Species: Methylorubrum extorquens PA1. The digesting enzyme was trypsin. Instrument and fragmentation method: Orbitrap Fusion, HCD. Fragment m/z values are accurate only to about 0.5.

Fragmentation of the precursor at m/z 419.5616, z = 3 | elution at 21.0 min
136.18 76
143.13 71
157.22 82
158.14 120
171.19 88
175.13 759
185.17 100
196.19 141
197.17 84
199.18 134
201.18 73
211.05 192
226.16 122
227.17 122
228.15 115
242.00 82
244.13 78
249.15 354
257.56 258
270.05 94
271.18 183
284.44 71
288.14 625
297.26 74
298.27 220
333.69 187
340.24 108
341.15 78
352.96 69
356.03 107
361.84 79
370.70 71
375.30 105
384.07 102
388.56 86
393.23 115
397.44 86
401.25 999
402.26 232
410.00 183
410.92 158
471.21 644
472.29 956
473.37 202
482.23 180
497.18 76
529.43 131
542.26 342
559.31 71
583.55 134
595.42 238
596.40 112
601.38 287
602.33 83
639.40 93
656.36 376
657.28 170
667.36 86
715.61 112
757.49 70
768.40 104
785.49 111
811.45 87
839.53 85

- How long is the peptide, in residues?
  It contains 11 residues.

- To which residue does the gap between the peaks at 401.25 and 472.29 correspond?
  That is a gap of 71.04, so it matches alanine (A) (residue mass 71.04).

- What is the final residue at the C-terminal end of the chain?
  Arginine, i.e. R.

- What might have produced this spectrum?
  ARQDANEALLR [99%]

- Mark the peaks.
  y1 at 175.13; y3^2+ at 201.18; y2-17 at 271.18; y2 at 288.14; b7^2+ at 393.23; y3 at 401.25; y3 isotope at 402.26; b4 at 471.21; y4 at 472.29; y4 isotope at 473.37; b5 at 542.26; y5 at 601.38; y5 isotope at 602.33; b6 at 656.36; b6 isotope at 657.28